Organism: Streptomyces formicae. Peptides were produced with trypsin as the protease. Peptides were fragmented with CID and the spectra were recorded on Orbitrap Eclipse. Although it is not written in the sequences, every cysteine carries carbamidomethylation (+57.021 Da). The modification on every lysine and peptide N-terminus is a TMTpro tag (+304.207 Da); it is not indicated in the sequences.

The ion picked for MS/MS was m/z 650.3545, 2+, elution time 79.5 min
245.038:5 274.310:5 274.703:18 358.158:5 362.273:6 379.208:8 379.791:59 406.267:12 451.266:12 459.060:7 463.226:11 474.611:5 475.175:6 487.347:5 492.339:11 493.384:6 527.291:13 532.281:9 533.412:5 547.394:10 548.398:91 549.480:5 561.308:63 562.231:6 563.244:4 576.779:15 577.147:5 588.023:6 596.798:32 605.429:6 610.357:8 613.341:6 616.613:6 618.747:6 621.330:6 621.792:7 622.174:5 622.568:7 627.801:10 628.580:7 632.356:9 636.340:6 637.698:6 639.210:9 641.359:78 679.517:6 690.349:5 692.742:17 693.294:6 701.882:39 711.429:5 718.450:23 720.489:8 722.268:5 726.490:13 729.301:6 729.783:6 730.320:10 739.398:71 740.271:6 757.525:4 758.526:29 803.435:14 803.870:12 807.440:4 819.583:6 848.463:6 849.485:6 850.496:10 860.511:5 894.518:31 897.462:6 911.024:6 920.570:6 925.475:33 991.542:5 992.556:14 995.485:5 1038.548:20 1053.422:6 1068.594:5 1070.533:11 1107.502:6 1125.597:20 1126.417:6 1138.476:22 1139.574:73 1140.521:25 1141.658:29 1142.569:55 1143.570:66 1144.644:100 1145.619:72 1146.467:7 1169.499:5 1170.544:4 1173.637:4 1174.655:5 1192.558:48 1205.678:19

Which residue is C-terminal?
Arginine [R].

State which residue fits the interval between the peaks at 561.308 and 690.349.
A gap of 129.041 fits glutamate (E), residue mass 129.043.

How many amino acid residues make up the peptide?
The peptide has 8 residues.

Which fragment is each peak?
406.267 b1, 561.308 y4, 610.357 b3, 641.359 prec-H2O++, 690.349 y5, 739.398 b4, 925.475 b5, 1038.548 b6, 1125.597 b7

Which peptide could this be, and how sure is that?
TGFEWLSR [very strong]

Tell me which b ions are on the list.
b1, b3, b4, b5, b6 and b7.

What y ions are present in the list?
y4 and y5.

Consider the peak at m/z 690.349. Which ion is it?
You are looking at y5 at m/z 690.349, which corresponds to the last 5 residues (EWLSR), charge 1+.

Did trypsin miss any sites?
No, none.